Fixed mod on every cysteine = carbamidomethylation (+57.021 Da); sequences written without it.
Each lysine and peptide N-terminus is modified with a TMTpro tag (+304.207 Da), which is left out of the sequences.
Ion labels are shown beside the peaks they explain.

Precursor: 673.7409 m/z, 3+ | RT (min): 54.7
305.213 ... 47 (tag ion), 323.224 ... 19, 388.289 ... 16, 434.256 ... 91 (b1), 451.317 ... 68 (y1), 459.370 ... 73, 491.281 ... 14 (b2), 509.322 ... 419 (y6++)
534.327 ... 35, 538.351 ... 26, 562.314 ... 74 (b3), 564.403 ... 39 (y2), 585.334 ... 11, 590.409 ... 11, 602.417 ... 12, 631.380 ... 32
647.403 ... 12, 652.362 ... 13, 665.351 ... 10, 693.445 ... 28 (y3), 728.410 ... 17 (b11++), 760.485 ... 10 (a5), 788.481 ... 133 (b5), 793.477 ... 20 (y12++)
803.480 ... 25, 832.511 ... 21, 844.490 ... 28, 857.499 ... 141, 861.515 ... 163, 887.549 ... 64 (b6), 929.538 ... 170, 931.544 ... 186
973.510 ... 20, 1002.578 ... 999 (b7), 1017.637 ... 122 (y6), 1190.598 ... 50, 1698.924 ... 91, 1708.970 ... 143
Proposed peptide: EGAIIVDPARELK (near certain)
Precursor error: -0.6 ppm
Share of listed intensity explained: 62%
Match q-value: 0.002
From protein: Protein unc-45 homolog A (UNC45A, Q9H3U1)
Position in protein: 280-292
Precursor neutral mass: 2018.201 Da
Stretches of unproven order: P8-R10

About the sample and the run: The material is from Homo sapiens. Recorded for this sample: run type: fraction series; extract: whole proteome (no phospho-enrichment); tmt channels: vehicle (DMSO) or ALK inhibitor (AL1), monoculture or coculture with fibroblasts, 4 replicates each; fraction: 13. Proteolysis was carried out with trypsin. Spectra from Q Exactive.